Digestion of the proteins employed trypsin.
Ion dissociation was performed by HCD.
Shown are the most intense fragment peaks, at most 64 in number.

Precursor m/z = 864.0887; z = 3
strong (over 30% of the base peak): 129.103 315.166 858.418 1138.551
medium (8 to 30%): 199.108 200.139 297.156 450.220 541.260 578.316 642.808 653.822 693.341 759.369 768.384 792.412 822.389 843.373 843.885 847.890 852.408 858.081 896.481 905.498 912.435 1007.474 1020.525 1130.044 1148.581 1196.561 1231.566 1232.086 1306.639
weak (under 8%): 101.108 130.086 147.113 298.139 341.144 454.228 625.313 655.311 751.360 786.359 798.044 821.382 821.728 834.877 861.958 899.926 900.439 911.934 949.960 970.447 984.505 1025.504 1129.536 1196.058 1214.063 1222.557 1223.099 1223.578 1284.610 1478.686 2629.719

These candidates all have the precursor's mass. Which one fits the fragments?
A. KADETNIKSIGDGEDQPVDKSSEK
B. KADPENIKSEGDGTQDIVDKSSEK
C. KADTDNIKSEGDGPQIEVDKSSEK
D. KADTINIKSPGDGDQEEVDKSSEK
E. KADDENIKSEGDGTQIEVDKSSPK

KADPENIKSEGDGTQDIVDKSSEK (B). The counts of b and y ions that match are 12 for A, 29 for B, 12 for C, 12 for D and 8 for E.

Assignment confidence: firm, 99%
Annotation: b3 (315.166), y21^2 (1138.551), y1-H2O (129.103), precursor-NH3^3 (858.418), y7 (792.412), precursor-H2O^3 (858.081), y5 (578.316), y9 (1020.525), y4 (450.220), y6 (693.341), b16^2 (843.373), y12^2 (653.822), b7 (768.384), y8 (905.498), y12 (1306.639), y10 (1148.581), b12^2 (642.808), y16^2 (847.890), b2 (200.139), y21^3 (759.369), y23^2 (1231.566), b3-H2O (297.156), b5 (541.260), y21-NH3^2 (1130.044), b8 (896.481), int PEN (341.144), y1 (147.113), a1 (101.108), b12 (1284.610), y1-NH3 (130.086), b3-NH3 (298.139), y17^2 (911.934), int PENI (454.228), y14 (1478.686), y21-H2O^2 (1129.536), y22^2 (1196.058), b17^2 (899.926), b6 (655.311), b16-NH3^2 (834.877), y11^2 (625.313), y19^2 (1025.504), b23-NH3^2 (1214.063), b23^2 (1222.557), b7-NH3 (751.360)